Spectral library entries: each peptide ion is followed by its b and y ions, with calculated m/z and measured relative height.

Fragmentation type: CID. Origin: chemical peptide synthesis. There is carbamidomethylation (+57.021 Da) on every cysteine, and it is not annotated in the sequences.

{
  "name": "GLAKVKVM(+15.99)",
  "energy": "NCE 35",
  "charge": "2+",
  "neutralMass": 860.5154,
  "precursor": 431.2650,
  "msms": [
  {"m_z": 166.053, "i": 15, "annotation": "y1"},
  {"m_z": 171.113, "i": 20, "annotation": "b2"},
  {"m_z": 235.160, "i": 1, "annotation": "b5^2"},
  {"m_z": 242.150, "i": 7, "annotation": "b3"},
  {"m_z": 265.122, "i": 16, "annotation": "y2"},
  {"m_z": 299.208, "i": 2, "annotation": "b6^2"},
  {"m_z": 310.694, "i": 19, "annotation": "y5^2"},
  {"m_z": 346.212, "i": 100, "annotation": "y6^2"},
  {"m_z": 348.742, "i": 9, "annotation": "b7^2"},
  {"m_z": 370.245, "i": 7, "annotation": "b4"},
  {"m_z": 393.217, "i": 26, "annotation": "y3"},
  {"m_z": 402.754, "i": 8, "annotation": "y7^2"},
  {"m_z": 469.313, "i": 16, "annotation": "b5"},
  {"m_z": 492.285, "i": 93, "annotation": "y4"},
  {"m_z": 597.408, "i": 7, "annotation": "b6"},
  {"m_z": 620.380, "i": 38, "annotation": "y5"},
  {"m_z": 691.417, "i": 43, "annotation": "y6"},
  {"m_z": 696.477, "i": 15, "annotation": "b7"}
]
}

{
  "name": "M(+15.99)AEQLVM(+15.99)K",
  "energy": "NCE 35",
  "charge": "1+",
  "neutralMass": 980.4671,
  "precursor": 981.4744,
  "msms": [
  {"m_z": 294.148, "i": 7, "annotation": "y2"},
  {"m_z": 348.122, "i": 10, "annotation": "b3"},
  {"m_z": 393.217, "i": 17, "annotation": "y3"},
  {"m_z": 476.181, "i": 15, "annotation": "b4"},
  {"m_z": 506.301, "i": 19, "annotation": "y4"},
  {"m_z": 589.265, "i": 59, "annotation": "b5"},
  {"m_z": 634.359, "i": 38, "annotation": "y5"},
  {"m_z": 688.333, "i": 100, "annotation": "b6"},
  {"m_z": 763.402, "i": 20, "annotation": "y6"},
  {"m_z": 834.439, "i": 7, "annotation": "y7"},
  {"m_z": 835.369, "i": 40, "annotation": "b7"}
]
}

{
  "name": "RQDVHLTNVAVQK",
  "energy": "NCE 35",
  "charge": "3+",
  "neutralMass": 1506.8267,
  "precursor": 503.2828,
  "msms": [
  {"m_z": 147.113, "i": 2, "annotation": "y1"},
  {"m_z": 187.624, "i": 1, "annotation": "y3^2"},
  {"m_z": 223.142, "i": 2, "annotation": "y4^2"},
  {"m_z": 275.171, "i": 3, "annotation": "y2"},
  {"m_z": 285.167, "i": 2, "annotation": "b2"},
  {"m_z": 318.664, "i": 26, "annotation": "b5^2"},
  {"m_z": 374.240, "i": 6, "annotation": "y3"},
  {"m_z": 375.206, "i": 15, "annotation": "b6^2"},
  {"m_z": 380.222, "i": 1, "annotation": "y7^2"},
  {"m_z": 400.194, "i": 100, "annotation": "b3"},
  {"m_z": 425.730, "i": 7, "annotation": "b7^2"},
  {"m_z": 436.764, "i": 5, "annotation": "y8^2"},
  {"m_z": 445.277, "i": 10, "annotation": "y4"},
  {"m_z": 482.752, "i": 6, "annotation": "b8^2"},
  {"m_z": 499.262, "i": 3, "annotation": "b4"},
  {"m_z": 532.286, "i": 12, "annotation": "b9^2"},
  {"m_z": 544.345, "i": 6, "annotation": "y5"},
  {"m_z": 554.827, "i": 64, "annotation": "y10^2"},
  {"m_z": 567.804, "i": 20, "annotation": "b10^2"},
  {"m_z": 617.339, "i": 11, "annotation": "b11^2"},
  {"m_z": 636.321, "i": 19, "annotation": "b5"},
  {"m_z": 658.388, "i": 15, "annotation": "y6"},
  {"m_z": 676.370, "i": 1, "annotation": "y12^2"},
  {"m_z": 681.368, "i": 13, "annotation": "b12^2"},
  {"m_z": 749.405, "i": 2, "annotation": "b6"},
  {"m_z": 759.436, "i": 29, "annotation": "y7"},
  {"m_z": 872.520, "i": 16, "annotation": "y8"}
]
}

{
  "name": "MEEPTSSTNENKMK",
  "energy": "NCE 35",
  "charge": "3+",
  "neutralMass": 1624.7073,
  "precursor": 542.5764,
  "msms": [
  {"m_z": 261.090, "i": 18, "annotation": "b2"},
  {"m_z": 390.133, "i": 11, "annotation": "b3"},
  {"m_z": 432.716, "i": 1, "annotation": "y7^2"},
  {"m_z": 476.232, "i": 2, "annotation": "y8^2"},
  {"m_z": 519.748, "i": 4, "annotation": "y9^2"},
  {"m_z": 520.291, "i": 8, "annotation": "y4"},
  {"m_z": 570.272, "i": 2, "annotation": "y10^2"},
  {"m_z": 618.798, "i": 51, "annotation": "y11^2"},
  {"m_z": 649.334, "i": 1, "annotation": "y5"},
  {"m_z": 674.788, "i": 48, "annotation": "b12^2"},
  {"m_z": 675.265, "i": 6, "annotation": "b6"},
  {"m_z": 683.319, "i": 100, "annotation": "y12^2"},
  {"m_z": 740.308, "i": 4, "annotation": "b13^2"},
  {"m_z": 747.841, "i": 68, "annotation": "y13^2"}
]
}

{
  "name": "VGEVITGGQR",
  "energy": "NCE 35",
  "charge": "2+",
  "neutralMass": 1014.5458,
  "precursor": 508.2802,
  "msms": [
  {"m_z": 157.097, "i": 4, "annotation": "b2"},
  {"m_z": 175.119, "i": 4, "annotation": "y1"},
  {"m_z": 286.140, "i": 25, "annotation": "b3"},
  {"m_z": 303.178, "i": 3, "annotation": "y2"},
  {"m_z": 360.199, "i": 13, "annotation": "y3"},
  {"m_z": 385.208, "i": 41, "annotation": "b4"},
  {"m_z": 417.220, "i": 66, "annotation": "y4"},
  {"m_z": 430.235, "i": 6, "annotation": "y8^2"},
  {"m_z": 458.746, "i": 2, "annotation": "y9^2"},
  {"m_z": 498.292, "i": 65, "annotation": "b5"},
  {"m_z": 518.268, "i": 100, "annotation": "y5"},
  {"m_z": 599.340, "i": 25, "annotation": "b6"},
  {"m_z": 631.352, "i": 84, "annotation": "y6"},
  {"m_z": 656.361, "i": 6, "annotation": "b7"},
  {"m_z": 713.383, "i": 2, "annotation": "b8"},
  {"m_z": 730.421, "i": 27, "annotation": "y7"},
  {"m_z": 841.441, "i": 4, "annotation": "b9"},
  {"m_z": 859.463, "i": 3, "annotation": "y8"},
  {"m_z": 916.485, "i": 5, "annotation": "y9"}
]
}

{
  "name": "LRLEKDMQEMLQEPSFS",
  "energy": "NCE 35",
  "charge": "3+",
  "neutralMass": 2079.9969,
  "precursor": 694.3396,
  "msms": [
  {"m_z": 253.118, "i": 3, "annotation": "y2"},
  {"m_z": 437.203, "i": 18, "annotation": "y4"},
  {"m_z": 566.246, "i": 6, "annotation": "y5"},
  {"m_z": 572.295, "i": 2, "annotation": "b9^2"},
  {"m_z": 637.815, "i": 6, "annotation": "b10^2"},
  {"m_z": 758.387, "i": 23, "annotation": "b12^2"},
  {"m_z": 807.388, "i": 1, "annotation": "y7"},
  {"m_z": 822.908, "i": 100, "annotation": "b13^2"},
  {"m_z": 871.434, "i": 1, "annotation": "b14^2"},
  {"m_z": 906.413, "i": 31, "annotation": "y15^2"},
  {"m_z": 914.950, "i": 26, "annotation": "b15^2"},
  {"m_z": 988.484, "i": 12, "annotation": "b16^2"}
]
}

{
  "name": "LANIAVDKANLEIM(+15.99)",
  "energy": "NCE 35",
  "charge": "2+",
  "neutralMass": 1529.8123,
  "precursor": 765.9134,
  "msms": [
  {"m_z": 279.137, "i": 18, "annotation": "y2"},
  {"m_z": 299.171, "i": 4, "annotation": "b3"},
  {"m_z": 408.180, "i": 8, "annotation": "y3"},
  {"m_z": 412.255, "i": 11, "annotation": "b4"},
  {"m_z": 417.723, "i": 3, "annotation": "y7^2"},
  {"m_z": 448.764, "i": 3, "annotation": "b9^2"},
  {"m_z": 475.237, "i": 3, "annotation": "y8^2"},
  {"m_z": 483.293, "i": 92, "annotation": "b5"},
  {"m_z": 521.264, "i": 7, "annotation": "y4"},
  {"m_z": 560.289, "i": 5, "annotation": "y10^2"},
  {"m_z": 562.327, "i": 4, "annotation": "b11^2"},
  {"m_z": 582.361, "i": 100, "annotation": "b6"},
  {"m_z": 616.831, "i": 1, "annotation": "y11^2"},
  {"m_z": 626.848, "i": 25, "annotation": "b12^2"},
  {"m_z": 635.307, "i": 11, "annotation": "y5"},
  {"m_z": 673.853, "i": 7, "annotation": "y12^2"},
  {"m_z": 683.390, "i": 15, "annotation": "b13^2"},
  {"m_z": 697.388, "i": 23, "annotation": "b7"},
  {"m_z": 706.344, "i": 38, "annotation": "y6"},
  {"m_z": 709.371, "i": 5, "annotation": "y13^2"},
  {"m_z": 825.483, "i": 6, "annotation": "b8"},
  {"m_z": 834.439, "i": 5, "annotation": "y7"},
  {"m_z": 896.520, "i": 12, "annotation": "b9"},
  {"m_z": 949.466, "i": 21, "annotation": "y8"},
  {"m_z": 1010.563, "i": 17, "annotation": "b10"},
  {"m_z": 1048.534, "i": 18, "annotation": "y9"},
  {"m_z": 1119.571, "i": 23, "annotation": "y10"},
  {"m_z": 1123.647, "i": 45, "annotation": "b11"},
  {"m_z": 1232.656, "i": 1, "annotation": "y11"},
  {"m_z": 1252.690, "i": 43, "annotation": "b12"},
  {"m_z": 1365.774, "i": 21, "annotation": "b13"}
]
}

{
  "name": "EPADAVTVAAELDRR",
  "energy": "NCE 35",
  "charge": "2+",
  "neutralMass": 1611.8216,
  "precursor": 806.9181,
  "msms": [
  {"m_z": 331.220, "i": 23, "annotation": "y2"},
  {"m_z": 515.786, "i": 2, "annotation": "y9^2"},
  {"m_z": 559.331, "i": 3, "annotation": "y4"},
  {"m_z": 565.320, "i": 6, "annotation": "y10^2"},
  {"m_z": 583.272, "i": 1, "annotation": "b6"},
  {"m_z": 600.838, "i": 85, "annotation": "y11^2"},
  {"m_z": 658.352, "i": 8, "annotation": "y12^2"},
  {"m_z": 693.870, "i": 9, "annotation": "y13^2"},
  {"m_z": 742.397, "i": 100, "annotation": "y14^2"},
  {"m_z": 783.388, "i": 1, "annotation": "b8"},
  {"m_z": 830.448, "i": 2, "annotation": "y7"},
  {"m_z": 925.463, "i": 1, "annotation": "b10"},
  {"m_z": 1030.564, "i": 2, "annotation": "y9"},
  {"m_z": 1054.505, "i": 2, "annotation": "b11"},
  {"m_z": 1282.616, "i": 7, "annotation": "b13"},
  {"m_z": 1438.717, "i": 3, "annotation": "b14"}
]
}